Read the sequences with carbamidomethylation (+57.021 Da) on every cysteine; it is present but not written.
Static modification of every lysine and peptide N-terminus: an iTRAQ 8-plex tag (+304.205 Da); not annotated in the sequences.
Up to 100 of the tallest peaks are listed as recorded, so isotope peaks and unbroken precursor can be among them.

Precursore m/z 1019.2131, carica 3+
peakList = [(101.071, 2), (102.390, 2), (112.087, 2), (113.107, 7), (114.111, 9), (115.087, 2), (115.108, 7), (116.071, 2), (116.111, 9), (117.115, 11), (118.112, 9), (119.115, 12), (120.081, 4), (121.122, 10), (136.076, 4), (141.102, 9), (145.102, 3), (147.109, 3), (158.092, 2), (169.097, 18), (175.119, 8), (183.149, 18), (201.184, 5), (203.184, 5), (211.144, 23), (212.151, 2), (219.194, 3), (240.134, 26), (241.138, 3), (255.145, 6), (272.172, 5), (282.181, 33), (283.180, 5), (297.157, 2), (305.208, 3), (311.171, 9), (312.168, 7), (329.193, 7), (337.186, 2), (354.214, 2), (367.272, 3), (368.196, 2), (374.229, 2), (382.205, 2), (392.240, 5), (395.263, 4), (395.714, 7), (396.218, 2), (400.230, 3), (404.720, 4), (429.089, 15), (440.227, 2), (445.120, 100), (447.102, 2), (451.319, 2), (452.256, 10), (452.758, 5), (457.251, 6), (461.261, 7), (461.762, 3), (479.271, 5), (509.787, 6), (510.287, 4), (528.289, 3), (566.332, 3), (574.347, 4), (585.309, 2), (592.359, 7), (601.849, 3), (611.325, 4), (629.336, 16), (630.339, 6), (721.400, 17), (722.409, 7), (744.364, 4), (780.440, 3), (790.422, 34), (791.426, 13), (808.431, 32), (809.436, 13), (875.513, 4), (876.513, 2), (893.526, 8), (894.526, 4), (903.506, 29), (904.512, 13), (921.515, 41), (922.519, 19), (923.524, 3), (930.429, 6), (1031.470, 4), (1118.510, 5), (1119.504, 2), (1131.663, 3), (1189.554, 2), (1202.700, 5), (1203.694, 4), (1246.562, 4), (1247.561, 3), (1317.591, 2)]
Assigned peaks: 112.09 immonium R-NH3; 113.11 reporter; 114.11 reporter; 115.11 reporter; 116.11 reporter; 117.12 reporter; 118.11 reporter; 119.12 reporter; 121.12 reporter; 141.10 internal-PA-CO; 158.09 y1-NH3; 169.10 internal-PA; 175.12 y1; 183.15 internal-IP-CO; 211.14 internal-IP; 212.15 internal-IP M+1; 240.13 internal-PAA; 241.14 internal-PAA M+1; 255.15 y2-NH3; 272.17 y2; 282.18 internal-PLA; 283.18 internal-PLA M+1; 305.21 intact tag; 311.17 internal-PAAA; 312.17 y3-NH3; 329.19 y3; 382.21 internal-PAAAA; 392.24 b1; 395.26 internal-IPLA; 400.23 y4; 440.23 y5-NH3; 457.25 y5; 461.26 b2-H2O; 479.27 b2; 528.29 y6; 574.35 b3-H2O; 592.36 b3; 611.33 y7-H2O; 629.34 y7; 630.34 y7 M+1; 721.40 b4; 722.41 b4 M+1; 744.36 y8; 780.44 a5; 790.42 b5-H2O; 791.43 b5-H2O M+1; 808.43 b5; 809.44 b5 M+1; 893.53 a6; 894.53 a6 M+1; 903.51 b6-H2O; 904.51 b6-H2O M+1; 921.52 b6; 922.52 b6 M+1; 923.52 b6 M+2; 930.43 y10; 1031.47 y11; 1118.51 y12; 1119.50 y12 M+1; 1131.66 b8; 1189.55 y13; 1202.70 b9; 1203.69 b9 M+1; 1246.56 y14; 1247.56 y14 M+1; 1317.59 y15
Shortlist:
1) SSLESIPLALLPAAAAGASTGEDTAGAGPR, 0.99
Modifications: only the fixed ones | Molecular formula: C124[13C]7H219N36[15N]O46 | Matched intensity: 73% | Bonds covered: 22 of 29 | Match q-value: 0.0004 | Protein match: Exocyst complex component 8 (Exoc8, O54924)

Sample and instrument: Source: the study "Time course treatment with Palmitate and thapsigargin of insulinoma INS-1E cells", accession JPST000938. The material is from Rattus rattus. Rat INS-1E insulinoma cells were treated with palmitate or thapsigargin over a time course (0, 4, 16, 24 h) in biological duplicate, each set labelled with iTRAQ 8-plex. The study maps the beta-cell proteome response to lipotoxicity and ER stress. The sample: material: INS-1E insulinoma cells; strain: INS-1E. Proteolysis: trypsin. The measurements used LTQ Orbitrap Velos as the mass spectrometer and HCD for fragmentation.